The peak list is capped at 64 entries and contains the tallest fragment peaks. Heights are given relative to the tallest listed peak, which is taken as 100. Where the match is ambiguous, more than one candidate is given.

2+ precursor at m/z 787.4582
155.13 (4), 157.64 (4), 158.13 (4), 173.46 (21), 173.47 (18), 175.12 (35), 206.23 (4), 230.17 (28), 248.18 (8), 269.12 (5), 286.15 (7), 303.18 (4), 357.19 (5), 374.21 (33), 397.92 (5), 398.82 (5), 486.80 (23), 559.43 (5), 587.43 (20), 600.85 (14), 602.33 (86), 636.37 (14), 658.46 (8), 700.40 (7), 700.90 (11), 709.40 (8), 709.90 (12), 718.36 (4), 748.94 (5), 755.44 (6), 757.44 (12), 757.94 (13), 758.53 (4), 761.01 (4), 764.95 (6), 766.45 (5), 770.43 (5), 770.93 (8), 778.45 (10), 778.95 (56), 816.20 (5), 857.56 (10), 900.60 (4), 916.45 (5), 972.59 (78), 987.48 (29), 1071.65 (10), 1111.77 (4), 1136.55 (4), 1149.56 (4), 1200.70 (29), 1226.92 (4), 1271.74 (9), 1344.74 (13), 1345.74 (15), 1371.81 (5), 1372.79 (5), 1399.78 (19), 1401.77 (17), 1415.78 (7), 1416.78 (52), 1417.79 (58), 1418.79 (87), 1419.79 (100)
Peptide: [TMT6plex]-K[TMT6plex]AQADVEAQR 99%
Modifications: a TMT 6/10/11-plex tag on the N-terminus and a TMT 6/10/11-plex tag on K1
Calculated mass: 1572.8989 Da
Explained intensity: 49%
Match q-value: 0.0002
From protein: Eukaryotic translation initiation factor 3 subunit M (CTHT_0054340, G0SBP8)
Location: 540-549
Taxon: Chaetomium thermophilum
Measured neutral mass: 1572.902 Da
Order not shown by the fragments: Q3-A4
Assignments: 602.33 is y5; 972.59 is b5; 778.95 is parent-NH3²⁺; 175.12 is y1; 374.21 is y3; 1200.70 is b7; 987.48 is y9; 230.17 is whole tag; 486.80 is b5²⁺; 587.43 is b1; 600.85 is b7²⁺; 636.37 is b8²⁺; 700.90 is b9²⁺+i; 857.56 is b4; 778.45 is parent-H2O²⁺; 1071.65 is b6; 1271.74 is b8; 658.46 is b2; 700.40 is b9²⁺; 286.15 is y2-NH3; 916.45 is y8; 559.43 is a1; 357.19 is y3-NH3; 758.53 is a3; 303.18 is y2

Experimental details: Organism(s): Thermochaetoides thermophila. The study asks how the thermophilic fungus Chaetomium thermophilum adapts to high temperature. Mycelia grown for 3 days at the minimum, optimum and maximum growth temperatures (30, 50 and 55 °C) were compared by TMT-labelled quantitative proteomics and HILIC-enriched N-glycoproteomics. The proteins were cleaved with trypsin. Precursors were fragmented using HCD; instrument: Q Exactive Plus.